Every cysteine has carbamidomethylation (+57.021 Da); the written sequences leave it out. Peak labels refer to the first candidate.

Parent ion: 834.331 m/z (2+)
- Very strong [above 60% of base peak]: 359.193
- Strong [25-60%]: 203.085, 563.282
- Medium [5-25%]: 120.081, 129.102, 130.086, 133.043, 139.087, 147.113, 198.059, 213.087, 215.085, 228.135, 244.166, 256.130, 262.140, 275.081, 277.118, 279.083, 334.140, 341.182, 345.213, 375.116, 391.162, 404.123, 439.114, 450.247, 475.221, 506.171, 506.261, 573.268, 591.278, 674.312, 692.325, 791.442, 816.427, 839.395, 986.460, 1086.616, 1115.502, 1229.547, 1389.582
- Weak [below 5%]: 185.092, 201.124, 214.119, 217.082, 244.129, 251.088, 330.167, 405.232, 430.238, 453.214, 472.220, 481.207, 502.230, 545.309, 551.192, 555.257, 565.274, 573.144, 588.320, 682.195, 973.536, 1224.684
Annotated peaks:
ion	m/z
y1+	147.113
y2+	262.140
y3+	359.193
y4+	506.261
y5+	563.282
y6+	692.325
y7+	839.395
y8+	986.460
y9+	1115.502
y10+	1229.547
y11+	1389.582
b2+	279.083
b3+	439.114
b5+	682.195
y1-H2O+	129.102
y1-NH3+	130.086
y2-H2O+	244.129
y3-H2O+	341.182
y6-H2O+	674.312
b2-CH4SO+	215.085
b3-CH4SO+	375.116
a2+	251.088
int PD-CO	185.092
int PD	213.087
int CN	275.081
int EF	277.118
int FEG	334.140
int NEF	391.162
int CNE	404.123
int FFEG	481.207
int CNEF	551.192
immonium F	120.081
immonium C(cam)	133.043
Matches:
  M(+15.99)MCNEFFEGFPDK (0.55)
  MM(+15.99)CNEFFEGFPDK (0.45)
The peaks do not settle the modification site.
Source protein: Protein S100-A4 (S100A4, P26447)

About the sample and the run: The specimen is from Homo sapiens. Fragmentation used: HCD.